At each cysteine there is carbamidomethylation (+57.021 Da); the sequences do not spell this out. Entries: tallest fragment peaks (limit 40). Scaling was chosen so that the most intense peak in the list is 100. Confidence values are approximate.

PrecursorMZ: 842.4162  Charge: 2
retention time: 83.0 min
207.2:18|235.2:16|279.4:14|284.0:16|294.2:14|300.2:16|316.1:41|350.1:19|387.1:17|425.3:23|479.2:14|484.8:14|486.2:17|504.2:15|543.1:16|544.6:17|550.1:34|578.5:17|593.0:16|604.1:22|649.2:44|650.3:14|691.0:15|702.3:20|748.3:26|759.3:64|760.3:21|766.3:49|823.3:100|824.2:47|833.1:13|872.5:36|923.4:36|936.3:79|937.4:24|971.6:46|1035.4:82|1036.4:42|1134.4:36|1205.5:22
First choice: AYDEAVVIGPMIMM[+15.9949]K - 90%; or AYDEAVVIGPMIM[+15.9949]MK - 10%
These differ only in where the modification sits.
Mods: oxidation on M14; Precursor mass error: +5.7 ppm; Explained intensity: 59%; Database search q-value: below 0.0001; Stretches of unproven order: A1-Y2, P10-I12, M14-K15
Marked peaks for the leading candidate: 823.3 -> y_7, 1035.4 -> y_9, 936.3 -> y_8, 766.3 -> y_6, 824.2 -> y_7 isotope, 649.2 -> b_6, 1036.4 -> y_9 isotope, 1134.4 -> y_10, 550.1 -> b_5, 748.3 -> b_7 or y_6-H2O, 937.4 -> y_8 isotope, 425.3 -> y_3, 1205.5 -> y_11, 350.1 -> b_3, 207.2 -> a_2, 235.2 -> b_2, 650.3 -> b_6 isotope, 479.2 -> b_4, 294.2 -> y_2

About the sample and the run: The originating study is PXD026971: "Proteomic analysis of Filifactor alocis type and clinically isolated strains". Sample species: Filifactor alocis. Recorded for this sample: material: cells; medium: fastidious anaerobe agar; time: 3 days; extract: tryptic digest (PreOmics iST). Proteins were cut into peptides with trypsin. The fragmentation method was HCD, and the measurements were made on Orbitrap Fusion. Fragment m/z values are accurate only to about 0.5.